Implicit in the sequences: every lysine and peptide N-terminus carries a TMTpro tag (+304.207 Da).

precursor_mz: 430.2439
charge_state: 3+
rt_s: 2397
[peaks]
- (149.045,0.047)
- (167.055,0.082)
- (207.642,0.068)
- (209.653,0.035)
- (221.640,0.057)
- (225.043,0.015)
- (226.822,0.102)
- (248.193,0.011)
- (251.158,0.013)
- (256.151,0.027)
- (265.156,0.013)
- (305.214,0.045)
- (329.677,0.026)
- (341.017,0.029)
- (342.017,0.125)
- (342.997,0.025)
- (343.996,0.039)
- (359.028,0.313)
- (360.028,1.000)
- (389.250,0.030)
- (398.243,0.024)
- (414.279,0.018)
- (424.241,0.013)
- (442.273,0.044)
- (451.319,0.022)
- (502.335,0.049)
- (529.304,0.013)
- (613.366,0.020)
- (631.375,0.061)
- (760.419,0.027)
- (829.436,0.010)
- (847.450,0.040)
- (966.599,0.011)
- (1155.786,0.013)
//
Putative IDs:
1) HSEEITLR 50%
2) HSEELTLR 50%
Mass alone cannot separate the I and L versions.
Observed mass: 1287.710 Da
Ions assigned for the leading candidate:
* 221.640 = b1^2
* 256.151 = b2-H2O^2
* 265.156 = b2^2
* 305.214 = tag ion
* 329.677 = b3^2
* 389.250 = y3
* 414.279 = a1
* 424.241 = precursor-H2O^3
* 442.273 = b1
* 502.335 = y4
* 529.304 = b2
* 613.366 = y5-H2O
* 631.375 = y5
* 760.419 = y6
* 829.436 = y7-H2O
* 847.450 = y7

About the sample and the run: The protease used was trypsin. The instrument was Orbitrap Fusion Lumos.